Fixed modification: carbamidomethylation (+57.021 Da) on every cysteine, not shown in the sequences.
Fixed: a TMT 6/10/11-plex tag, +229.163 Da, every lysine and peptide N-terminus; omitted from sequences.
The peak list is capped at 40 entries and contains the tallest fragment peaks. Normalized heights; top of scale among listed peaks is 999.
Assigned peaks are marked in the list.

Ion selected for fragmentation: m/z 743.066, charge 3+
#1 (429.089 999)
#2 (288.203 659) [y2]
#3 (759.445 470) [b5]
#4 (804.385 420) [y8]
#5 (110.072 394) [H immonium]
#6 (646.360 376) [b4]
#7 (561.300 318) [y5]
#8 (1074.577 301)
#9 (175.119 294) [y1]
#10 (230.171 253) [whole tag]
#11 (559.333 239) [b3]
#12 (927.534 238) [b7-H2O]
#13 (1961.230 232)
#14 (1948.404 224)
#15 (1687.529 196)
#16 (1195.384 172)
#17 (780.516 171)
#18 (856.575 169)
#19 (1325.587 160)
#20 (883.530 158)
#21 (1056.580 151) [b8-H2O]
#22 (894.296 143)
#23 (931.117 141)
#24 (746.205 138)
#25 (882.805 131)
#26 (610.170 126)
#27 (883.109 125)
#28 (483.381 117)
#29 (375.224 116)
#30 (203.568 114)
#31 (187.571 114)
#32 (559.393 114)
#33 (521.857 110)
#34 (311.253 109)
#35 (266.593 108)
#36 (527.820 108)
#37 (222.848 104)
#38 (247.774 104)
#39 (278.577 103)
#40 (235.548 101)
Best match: LTDSIVSEVLHGADGTDIR [fairly confident, 90%]
Mods: only the fixed ones
Elemental formula: C92[13C]4H160N25[15N]O34
Monoisotopic mass: 2226.1695 Da
Share of listed intensity explained: 43%
Protein match: N-acetyltaurine hydrolase (A0A3Q2EGX4)
Protein positions: 145-163
Organism: Cyprinodon variegatus
Order not fixed by the main ion series: L1-D3, V6-H11, G12-D14, G15-D17

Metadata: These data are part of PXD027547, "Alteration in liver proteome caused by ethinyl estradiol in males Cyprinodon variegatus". Sample origin: Cyprinodon variegatus. Recorded for this sample: run type: fraction series; material: liver; sex: male; TMT mix: 5 ethinyl estradiol 100 ng/L pools and 5 solvent control (DMSO) pools; time: 7 days exposure. The digest was prepared with trypsin. The peptides were measured on LTQ Orbitrap Elite.